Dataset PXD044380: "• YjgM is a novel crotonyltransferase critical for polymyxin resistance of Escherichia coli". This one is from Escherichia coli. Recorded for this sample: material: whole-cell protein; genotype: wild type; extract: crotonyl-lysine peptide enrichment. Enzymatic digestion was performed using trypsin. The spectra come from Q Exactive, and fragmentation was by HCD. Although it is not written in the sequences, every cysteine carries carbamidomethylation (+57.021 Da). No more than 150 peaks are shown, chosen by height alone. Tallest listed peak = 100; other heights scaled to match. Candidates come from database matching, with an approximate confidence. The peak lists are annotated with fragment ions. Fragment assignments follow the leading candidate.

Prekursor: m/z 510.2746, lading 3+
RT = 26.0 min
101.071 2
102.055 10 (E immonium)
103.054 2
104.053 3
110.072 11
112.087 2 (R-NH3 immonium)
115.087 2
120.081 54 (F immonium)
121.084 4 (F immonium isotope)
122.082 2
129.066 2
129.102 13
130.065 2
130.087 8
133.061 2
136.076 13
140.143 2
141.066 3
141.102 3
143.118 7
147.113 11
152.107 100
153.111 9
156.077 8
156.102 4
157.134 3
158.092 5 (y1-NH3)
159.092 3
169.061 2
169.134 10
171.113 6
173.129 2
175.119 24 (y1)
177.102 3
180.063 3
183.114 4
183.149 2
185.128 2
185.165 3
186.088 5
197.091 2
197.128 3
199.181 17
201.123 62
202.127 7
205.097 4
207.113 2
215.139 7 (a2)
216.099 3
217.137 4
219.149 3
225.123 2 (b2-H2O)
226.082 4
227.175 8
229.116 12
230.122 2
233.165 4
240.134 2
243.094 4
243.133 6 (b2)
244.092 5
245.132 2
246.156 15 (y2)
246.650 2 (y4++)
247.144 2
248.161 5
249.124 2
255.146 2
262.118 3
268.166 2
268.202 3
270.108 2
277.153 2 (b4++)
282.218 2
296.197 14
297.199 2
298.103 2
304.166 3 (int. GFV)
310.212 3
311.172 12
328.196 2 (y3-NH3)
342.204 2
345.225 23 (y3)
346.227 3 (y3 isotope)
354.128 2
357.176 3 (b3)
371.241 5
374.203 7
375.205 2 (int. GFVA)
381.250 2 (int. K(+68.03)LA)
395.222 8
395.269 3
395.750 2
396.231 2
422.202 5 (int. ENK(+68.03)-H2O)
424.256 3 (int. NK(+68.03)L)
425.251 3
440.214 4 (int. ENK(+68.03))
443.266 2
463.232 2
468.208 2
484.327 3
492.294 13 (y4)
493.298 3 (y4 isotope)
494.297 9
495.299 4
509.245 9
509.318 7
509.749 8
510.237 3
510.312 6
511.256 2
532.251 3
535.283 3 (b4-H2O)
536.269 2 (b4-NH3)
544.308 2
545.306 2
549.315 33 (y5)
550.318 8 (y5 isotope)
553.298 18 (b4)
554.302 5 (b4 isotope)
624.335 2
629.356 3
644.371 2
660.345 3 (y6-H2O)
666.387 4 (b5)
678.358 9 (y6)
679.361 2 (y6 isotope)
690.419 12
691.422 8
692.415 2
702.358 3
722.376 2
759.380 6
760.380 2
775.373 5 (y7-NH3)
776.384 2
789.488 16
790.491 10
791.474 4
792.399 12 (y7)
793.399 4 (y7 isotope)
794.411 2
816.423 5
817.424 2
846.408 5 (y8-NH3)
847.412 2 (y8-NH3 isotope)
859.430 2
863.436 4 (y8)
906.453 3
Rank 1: IENK(+68.03)LANEGFVAR
ID confidence: 0.99
Mass error: -1.7 ppm
Explained intensity: 33%
Backbone bonds with an ion: 11 of 12
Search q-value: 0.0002
Protein: Valine--tRNA ligase (valS, Q8XCB3)
Residues: 906-918
Precursor neutral mass: 1527.802 Da
Order not shown by the fragments: I1-E2